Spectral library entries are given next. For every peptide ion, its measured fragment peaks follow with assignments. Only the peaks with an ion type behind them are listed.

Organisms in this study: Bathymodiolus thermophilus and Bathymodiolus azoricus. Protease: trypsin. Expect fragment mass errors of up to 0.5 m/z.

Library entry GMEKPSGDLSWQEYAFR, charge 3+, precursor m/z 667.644
[813.45,100] <y6>
[659.22,73] <b12 2+>
[685.56,64] <y5>
[556.40,47] <y4>
[500.30,44] <y7 2+>
[657.84,42] <y10 2+>
[723.43,42] <b13 2+>
[393.34,38] <y3>
[805.01,36] <b14 2+>
[840.22,33] <b15 2+>
[1002.41,30] <b10>
[913.84,30] <b16 2+>
[907.27,26] <y15 2+>
[999.49,23] <y7>
[595.04,21] <b11 2+>
[322.30,19] <y2>
[778.62,18] <y13 2+>
[915.52,17] <b9>
[543.72,16] <y8 2+>
[714.37,15] <b13-H2O 2+>
Match confidence: 0.99

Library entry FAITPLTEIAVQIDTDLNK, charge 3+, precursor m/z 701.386
[578.95,100] <b11 2+>
[1156.43,61] <b11>
[942.62,50] <y17 2+>
[818.49,49] <y7>
[1057.38,48] <b10>
[921.28,41] <b17 2+>
[946.46,39] <y8>
[590.29,37] <y5>
[886.13,34] <y16 2+>
[529.27,33] <b10 2+>
[978.97,33] <b18 2+>
[1284.57,30] <b12>
[807.46,29] <b15 2+>
[800.36,28] <y7-H2O>
[489.24,26] <y4>
[642.95,26] <b12 2+>
[873.34,23] <b8>
[835.80,20] <y15 2+>
[986.53,18] <b9>
[1045.38,16] <y9>
[1157.57,16] <b11 isotope>
[801.34,15] <y7-H2O isotope>
[1285.59,14] <b12 isotope>
[261.21,14] <y2>
[433.31,13] <b4>
[218.99,11] <b2>
[747.98,11] <b14-H2O 2+>
[473.79,11] <y8 2+>
[864.83,11] <b16 2+>
[987.65,11] <b9 isotope>
[332.24,11] <b3>
Match confidence: 0.99